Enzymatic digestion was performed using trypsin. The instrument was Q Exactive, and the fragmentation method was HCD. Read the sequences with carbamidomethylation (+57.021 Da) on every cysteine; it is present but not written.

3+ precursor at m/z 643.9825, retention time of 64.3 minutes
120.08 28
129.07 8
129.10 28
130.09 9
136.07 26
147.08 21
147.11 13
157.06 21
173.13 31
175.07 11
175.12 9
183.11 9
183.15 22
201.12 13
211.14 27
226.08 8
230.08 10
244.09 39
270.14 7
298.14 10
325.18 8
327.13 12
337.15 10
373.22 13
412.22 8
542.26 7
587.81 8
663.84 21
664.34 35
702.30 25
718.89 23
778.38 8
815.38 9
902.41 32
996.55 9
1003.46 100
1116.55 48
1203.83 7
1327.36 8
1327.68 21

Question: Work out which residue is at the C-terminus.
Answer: Residue: arginine (R).

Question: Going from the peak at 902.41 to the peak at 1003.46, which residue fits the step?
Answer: The distance between the peaks is 101.05, which fits the residue mass of threonine (T), 101.05.

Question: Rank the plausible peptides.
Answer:
- SSSIDNPLITSLCEHTR: firm, 99%

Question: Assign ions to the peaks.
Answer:
ion	m/z
y(1)	175.12
y(4)	542.26
y(5)	702.30
y(6)	815.38
y(7)	902.41
y(8)	1003.46
y(9)	1116.55
y(11)++	663.84
y(13)++	778.38
b(2)	175.07
b(2)-H2O	157.06
b(3)-H2O	244.09
a(2)	147.08
internal-SI-CO	173.13
internal-SI-H2O	183.11
internal-PL-CO	183.15
internal-SI	201.12
internal-PL	211.14
internal-DN	230.08
internal-NPL	325.18
internal-DNP	327.13

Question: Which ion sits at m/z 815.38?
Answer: The identity of the m/z 815.38 peak is y(6): the last 6 residues (LCEHTR), charge 1+.